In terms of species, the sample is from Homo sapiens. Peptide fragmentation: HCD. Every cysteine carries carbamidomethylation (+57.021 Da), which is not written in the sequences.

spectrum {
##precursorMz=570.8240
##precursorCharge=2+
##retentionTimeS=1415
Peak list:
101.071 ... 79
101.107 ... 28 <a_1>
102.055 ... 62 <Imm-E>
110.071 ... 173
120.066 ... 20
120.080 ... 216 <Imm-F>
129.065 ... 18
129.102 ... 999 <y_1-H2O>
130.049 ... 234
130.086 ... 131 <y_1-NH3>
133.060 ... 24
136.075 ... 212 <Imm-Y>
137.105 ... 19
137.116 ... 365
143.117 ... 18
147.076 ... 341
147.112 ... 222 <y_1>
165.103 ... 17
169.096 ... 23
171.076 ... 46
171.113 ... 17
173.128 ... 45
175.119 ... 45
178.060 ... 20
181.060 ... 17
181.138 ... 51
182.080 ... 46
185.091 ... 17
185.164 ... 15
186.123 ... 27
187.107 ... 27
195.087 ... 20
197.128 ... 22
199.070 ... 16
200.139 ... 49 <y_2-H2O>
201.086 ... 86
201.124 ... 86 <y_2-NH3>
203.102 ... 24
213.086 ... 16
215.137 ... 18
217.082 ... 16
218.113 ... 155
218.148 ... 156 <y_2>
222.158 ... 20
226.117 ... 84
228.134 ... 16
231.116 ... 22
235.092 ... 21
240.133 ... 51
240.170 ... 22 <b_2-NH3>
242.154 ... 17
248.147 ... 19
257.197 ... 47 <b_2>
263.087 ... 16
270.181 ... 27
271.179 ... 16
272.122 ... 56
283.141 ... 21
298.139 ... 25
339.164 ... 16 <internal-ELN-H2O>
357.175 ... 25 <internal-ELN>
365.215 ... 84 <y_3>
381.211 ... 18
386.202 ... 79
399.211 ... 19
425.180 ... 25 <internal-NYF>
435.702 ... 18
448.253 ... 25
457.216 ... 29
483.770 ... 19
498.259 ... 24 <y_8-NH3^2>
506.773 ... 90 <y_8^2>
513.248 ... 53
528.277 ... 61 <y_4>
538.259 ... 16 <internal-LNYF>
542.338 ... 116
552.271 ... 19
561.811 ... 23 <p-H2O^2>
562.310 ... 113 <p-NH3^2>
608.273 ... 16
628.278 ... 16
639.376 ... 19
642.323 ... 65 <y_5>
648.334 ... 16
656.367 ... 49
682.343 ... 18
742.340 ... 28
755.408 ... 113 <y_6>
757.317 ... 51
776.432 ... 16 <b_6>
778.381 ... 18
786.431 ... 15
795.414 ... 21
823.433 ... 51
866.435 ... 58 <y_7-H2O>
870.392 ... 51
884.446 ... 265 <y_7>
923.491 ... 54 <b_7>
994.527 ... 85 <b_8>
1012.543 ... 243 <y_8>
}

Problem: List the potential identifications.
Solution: KKELNYFAK
Certainty: 99%
Alternative assignments: -

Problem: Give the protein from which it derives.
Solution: Phosphoglycerate kinase 1 (PGK1, P00558), residues 191 to 199.